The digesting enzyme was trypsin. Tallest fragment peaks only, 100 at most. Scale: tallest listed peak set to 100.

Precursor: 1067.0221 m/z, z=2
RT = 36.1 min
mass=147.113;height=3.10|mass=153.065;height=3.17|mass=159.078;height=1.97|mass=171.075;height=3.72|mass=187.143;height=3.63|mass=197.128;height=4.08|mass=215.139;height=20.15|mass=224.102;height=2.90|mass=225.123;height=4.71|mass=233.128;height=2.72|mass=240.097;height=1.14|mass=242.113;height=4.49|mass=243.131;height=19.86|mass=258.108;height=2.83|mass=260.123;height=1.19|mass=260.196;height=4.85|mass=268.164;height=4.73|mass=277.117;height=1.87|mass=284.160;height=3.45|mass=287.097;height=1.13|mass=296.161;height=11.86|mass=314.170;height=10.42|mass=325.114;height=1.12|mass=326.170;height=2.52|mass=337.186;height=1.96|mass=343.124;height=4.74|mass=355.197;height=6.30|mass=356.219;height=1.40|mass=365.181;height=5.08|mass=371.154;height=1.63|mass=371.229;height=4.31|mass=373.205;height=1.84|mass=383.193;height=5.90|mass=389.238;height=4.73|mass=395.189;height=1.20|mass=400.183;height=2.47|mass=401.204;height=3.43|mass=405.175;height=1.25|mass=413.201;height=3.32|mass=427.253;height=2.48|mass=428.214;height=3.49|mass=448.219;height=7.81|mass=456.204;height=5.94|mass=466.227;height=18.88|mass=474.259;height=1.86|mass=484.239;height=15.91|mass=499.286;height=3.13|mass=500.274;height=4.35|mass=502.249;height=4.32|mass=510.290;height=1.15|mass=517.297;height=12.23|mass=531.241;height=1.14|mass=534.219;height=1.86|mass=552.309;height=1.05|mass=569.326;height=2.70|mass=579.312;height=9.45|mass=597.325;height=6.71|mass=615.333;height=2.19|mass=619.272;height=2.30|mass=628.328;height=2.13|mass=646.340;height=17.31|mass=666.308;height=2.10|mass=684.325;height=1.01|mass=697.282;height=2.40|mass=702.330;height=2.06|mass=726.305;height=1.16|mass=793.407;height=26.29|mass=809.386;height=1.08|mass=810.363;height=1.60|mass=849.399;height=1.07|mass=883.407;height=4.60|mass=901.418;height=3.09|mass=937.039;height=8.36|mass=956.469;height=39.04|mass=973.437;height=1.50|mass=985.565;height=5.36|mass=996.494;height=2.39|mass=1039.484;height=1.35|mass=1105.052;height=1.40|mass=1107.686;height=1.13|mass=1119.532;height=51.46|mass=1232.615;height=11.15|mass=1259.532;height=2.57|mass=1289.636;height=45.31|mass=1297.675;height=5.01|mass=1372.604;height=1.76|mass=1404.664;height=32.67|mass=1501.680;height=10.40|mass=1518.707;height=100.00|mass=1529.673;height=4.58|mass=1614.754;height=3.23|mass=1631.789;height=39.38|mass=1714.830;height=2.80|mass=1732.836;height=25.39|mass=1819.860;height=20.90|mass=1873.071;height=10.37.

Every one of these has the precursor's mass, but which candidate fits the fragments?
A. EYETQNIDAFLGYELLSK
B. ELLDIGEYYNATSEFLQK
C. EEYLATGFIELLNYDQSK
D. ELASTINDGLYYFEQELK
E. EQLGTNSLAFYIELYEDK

D (ELASTINDGLYYFEQELK).

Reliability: 99%
What each peak is: y1 +K = 147.113; y2 +L = 260.196; y3 +E = 389.238; y4 +Q = 517.297; y5 +E = 646.340; y6 +F = 793.407; y7 +Y = 956.469; y8 +Y = 1119.532; y9 +L = 1232.615; y10 +G = 1289.636; y11 +D = 1404.664; y12 +N = 1518.707; y13 +I = 1631.789; y14 +T = 1732.836; y15 +S = 1819.860; b2 +EL = 243.131; b3 +A = 314.170; b4 +S = 401.204; b5 +T = 502.249; b6 +I = 615.333; b9 +NDG = 901.418; y3-H2O = 371.229; y4-H2O = 499.286; y4-NH3 = 500.274; y5-H2O = 628.328; y12-NH3 = 1501.680; y13-NH3 = 1614.754; y14-H2O = 1714.830; b2-H2O = 225.123; b3-H2O = 296.161; b4-H2O = 383.193; b5-H2O = 484.239; b6-H2O = 597.325; b9-H2O = 883.407; b10-H2O = 996.494; a2 = 215.139; a4 = 373.205; EQ-H2O internal = 240.097; AST-H2O internal = 242.113; EQ internal = 258.108; AST internal = 260.123; FE internal = 277.117; NDG internal = 287.097; INDG internal = 400.183; FEQ internal = 405.175; FEQE internal = 534.219